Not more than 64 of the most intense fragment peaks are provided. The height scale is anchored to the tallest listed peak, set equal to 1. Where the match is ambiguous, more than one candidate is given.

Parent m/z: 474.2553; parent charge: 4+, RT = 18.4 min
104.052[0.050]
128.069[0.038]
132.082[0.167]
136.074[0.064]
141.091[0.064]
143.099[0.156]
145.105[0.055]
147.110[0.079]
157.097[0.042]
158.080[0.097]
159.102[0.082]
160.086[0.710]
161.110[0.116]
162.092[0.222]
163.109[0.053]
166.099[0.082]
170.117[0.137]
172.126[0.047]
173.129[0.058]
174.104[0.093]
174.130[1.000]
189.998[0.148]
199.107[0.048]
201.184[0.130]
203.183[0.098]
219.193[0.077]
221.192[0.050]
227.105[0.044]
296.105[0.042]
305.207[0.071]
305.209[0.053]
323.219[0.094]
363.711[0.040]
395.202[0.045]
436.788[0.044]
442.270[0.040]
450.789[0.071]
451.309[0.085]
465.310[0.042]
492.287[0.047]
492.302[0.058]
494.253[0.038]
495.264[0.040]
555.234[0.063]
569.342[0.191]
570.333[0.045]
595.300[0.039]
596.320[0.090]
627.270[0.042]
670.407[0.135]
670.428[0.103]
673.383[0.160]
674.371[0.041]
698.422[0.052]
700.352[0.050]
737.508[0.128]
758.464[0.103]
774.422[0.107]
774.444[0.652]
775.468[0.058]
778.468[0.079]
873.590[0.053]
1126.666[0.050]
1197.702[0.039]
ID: (+304.21)-K(+304.21)YPEAAAC(+57.02)YGR [0.90]
Elemental formula: C70[13C]14H132N22[15N]2O23S | Calculated mass: 1893.0028 Da | Error: -5.7 ppm | Share of listed intensity explained: 7% | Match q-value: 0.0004 | From protein: E3 ubiquitin-protein ligase CHIP (Stub1, Q9WUD1) | Protein positions: 42-52 | Protein's organism: Mus musculus
Fragment ions:
ion	m/z
Imm-Y	136.074
tag ion	305.209
y3	395.202
b2^2	450.789
y4	555.234
b1	737.508
b4	1126.666
b5	1197.702

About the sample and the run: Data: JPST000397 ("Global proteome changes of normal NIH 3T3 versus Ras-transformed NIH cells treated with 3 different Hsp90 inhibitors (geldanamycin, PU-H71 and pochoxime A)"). The sample analysed here came from Mus musculus. The sample: material: cultured fibroblast cells; time: 24 h treatment; medium: DMEM with 10% fetal bovine serum; mixed in run: normal NIH-3T3 and Ras-transformed NIH-3T3 cells treated with vehicle (DMSO), geldanamycin, PU-H71 or pochoxime A. Proteins were proteolysed with trypsin. Mass spectrometer: TripleTOF 5600.